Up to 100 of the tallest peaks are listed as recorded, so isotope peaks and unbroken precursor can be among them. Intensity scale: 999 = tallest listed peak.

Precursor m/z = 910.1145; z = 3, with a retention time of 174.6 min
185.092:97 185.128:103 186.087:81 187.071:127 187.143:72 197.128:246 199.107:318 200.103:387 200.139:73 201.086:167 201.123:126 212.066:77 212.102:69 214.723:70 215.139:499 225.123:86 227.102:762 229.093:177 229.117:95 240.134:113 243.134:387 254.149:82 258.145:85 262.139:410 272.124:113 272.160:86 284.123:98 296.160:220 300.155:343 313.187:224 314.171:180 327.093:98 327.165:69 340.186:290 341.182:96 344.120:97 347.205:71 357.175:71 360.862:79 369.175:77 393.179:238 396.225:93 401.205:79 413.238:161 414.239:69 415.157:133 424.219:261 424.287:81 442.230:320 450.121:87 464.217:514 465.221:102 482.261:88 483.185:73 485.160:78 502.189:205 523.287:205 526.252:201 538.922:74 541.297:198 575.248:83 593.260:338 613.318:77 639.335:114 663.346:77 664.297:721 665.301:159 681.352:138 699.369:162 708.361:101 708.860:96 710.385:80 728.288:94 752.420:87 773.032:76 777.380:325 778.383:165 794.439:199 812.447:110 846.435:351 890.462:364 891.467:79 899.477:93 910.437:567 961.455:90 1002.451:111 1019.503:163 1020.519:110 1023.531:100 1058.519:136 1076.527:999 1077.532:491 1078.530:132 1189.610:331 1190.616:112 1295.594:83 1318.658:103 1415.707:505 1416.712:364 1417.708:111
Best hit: EIAQVGTISANNDPEIGELIAEAMDK (99%)
Modified residues: none
Mass error: -2.1 ppm
Backbone bonds with an ion: 19 of 25
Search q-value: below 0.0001
Organism: Chlorobaculum tepidum
Marked peaks:
- IA internal, 185.128
- AN internal, 186.087
- GE internal, 187.071
- PE-28 internal, 199.107
- AQ internal, 200.103
- AE internal, 201.086
- IS internal, 201.123
- a2, 215.139
- b2-18, 225.123
- PE internal, 227.102
- NN internal, 229.093
- VGT-18 internal, 240.134
- b2, 243.134
- GTI-18 internal, 254.149
- VGT internal, 258.145
- y2, 262.139
- AEA internal, 272.124
- GTI internal, 272.160
- b3-18, 296.160
- EIG internal, 300.155
- IAQ internal, 313.187
- b3, 314.171
- PEI internal, 340.186
- NND internal, 344.120
- y3, 393.179
- IGEL internal, 413.238
- IGEL internal M+1, 414.239
- ANND internal, 415.157
- b4-18, 424.219
- b4, 442.230
- y4, 464.217
- y4 M+1, 465.221
- b5-18, 523.287
- PEIGE internal, 526.252
- b5, 541.297
- y5-18, 575.248
- y5, 593.260
- PEIGEL internal, 639.335
- y6, 664.297
- y6 M+1, 665.301
- b7-18, 681.352
- b7, 699.369
- y13(2+), 708.361
- y13(2+) M+1, 708.860
- y7, 777.380
- y7 M+1, 778.383
- b8-18, 794.439
- b8, 812.447
- y8, 890.462
- y8 M+1, 891.467
- b9, 899.477
- y9, 1019.503
- y10-18, 1058.519
- y10, 1076.527
- y10 M+1, 1077.532
- y10 M+2, 1078.530
- y11, 1189.610
- y11 M+1, 1190.616
- y12, 1318.658
- y13, 1415.707
- y13 M+1, 1416.712
- y13 M+2, 1417.708

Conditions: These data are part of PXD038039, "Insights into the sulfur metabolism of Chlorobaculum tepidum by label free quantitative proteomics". Species sampled: Chlorobaculum tepidum TLS. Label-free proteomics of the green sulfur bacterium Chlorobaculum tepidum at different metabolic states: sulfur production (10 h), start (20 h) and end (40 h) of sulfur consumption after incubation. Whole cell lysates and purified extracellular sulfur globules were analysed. The sample: material: whole cell lysate; time: 20 hours post incubation. Proteolysis was carried out with trypsin. Acquired with HCD fragmentation.